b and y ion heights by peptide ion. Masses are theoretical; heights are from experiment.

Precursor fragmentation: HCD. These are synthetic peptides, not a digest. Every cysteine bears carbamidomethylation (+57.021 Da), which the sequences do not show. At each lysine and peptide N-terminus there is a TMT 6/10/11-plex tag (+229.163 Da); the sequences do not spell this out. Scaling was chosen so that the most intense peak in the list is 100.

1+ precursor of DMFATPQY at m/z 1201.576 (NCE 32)
310.140,2% <y2>
345.197,23% <b1>
407.193,12% <y3>
476.238,34% <b2>
508.240,3% <y4>
623.306,64% <b3>
694.343,100% <b4>
795.391,83% <b5>
892.444,1% <b6>
1020.502,10% <b7>

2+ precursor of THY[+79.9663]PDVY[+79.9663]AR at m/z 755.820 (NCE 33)
175.119,44% <y1>
246.156,18% <y2>
331.218,40% <b1>
462.197,7% <b5 2+>
468.277,34% <b2>
489.186,18% <y3>
511.731,7% <b6 2+>
588.254,100% <y4>
590.715,13% <y8 2+>
633.246,14% <b7 2+>
668.764,6% <b8 2+>
703.281,5% <y5>
711.306,48% <b3>
800.334,76% <y6>
923.386,42% <b5>
1022.455,7% <b6>
1043.364,11% <y7>
1180.422,12% <y8>
1265.484,5% <b7>
1336.521,7% <b8>

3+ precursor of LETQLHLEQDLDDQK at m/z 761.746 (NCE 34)
343.254,6% <b1>
376.276,20% <y1>
472.297,8% <b2>
476.277,100% <b6 2+>
504.334,46% <y2>
532.819,29% <b7 2+>
573.345,8% <b3>
597.340,42% <b8 2+>
619.361,26% <y3>
661.369,14% <b9 2+>
701.403,47% <b4>
718.883,39% <b10 2+>
734.388,27% <y4>
735.375,14% <y10 2+>
775.425,6% <b11 2+>
814.487,74% <b5>
832.938,7% <b12 2+>
847.472,18% <y5>
890.452,7% <b13 2+>
951.546,9% <b6>
954.481,1% <b14 2+>
962.499,16% <y6>
1090.558,9% <y7>
1193.673,1% <b8>
1219.600,13% <y8>
1332.684,7% <y9>

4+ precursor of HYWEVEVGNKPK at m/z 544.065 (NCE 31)
237.168,4% <y2 2+>
265.650,3% <b2 2+>
358.690,30% <b3 2+>
367.229,19% <b1>
376.276,9% <y1>
415.797,6% <y3 2+>
423.211,83% <b4 2+>
472.745,27% <b5 2+>
472.818,16% <y4 2+>
473.328,39% <y2>
501.329,100% <y5 2+>
530.292,34% <b2>
537.266,27% <b6 2+>
550.863,74% <y6 2+>
615.385,87% <y7 2+>
664.919,51% <y8 2+>
716.372,20% <b3>
729.440,30% <y9 2+>
822.480,3% <y10 2+>
845.414,37% <b4>
944.483,7% <b5>
1001.651,1% <y5>
1073.525,11% <b6>

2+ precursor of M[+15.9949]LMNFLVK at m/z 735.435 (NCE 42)
376.276,100% <y1>
377.206,20% <b1>
475.344,52% <y2>
490.290,8% <b2>
588.428,27% <y3>
621.330,3% <b3>
735.497,16% <y4>
849.540,16% <y5>
882.442,4% <b5>
980.580,10% <y6>
995.526,5% <b6>
1093.664,7% <y7>

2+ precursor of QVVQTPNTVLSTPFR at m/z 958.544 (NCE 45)
175.119,21% <y1>
322.187,2% <y2>
358.229,100% <b1>
419.240,15% <y3>
457.297,48% <b2>
520.288,3% <y4>
556.366,26% <b3>
607.320,4% <y5>
684.424,20% <b4>
720.404,3% <y6>
785.472,11% <b5>
819.472,2% <y7>
920.520,2% <y8>
996.568,1% <b7>
1131.616,4% <y10>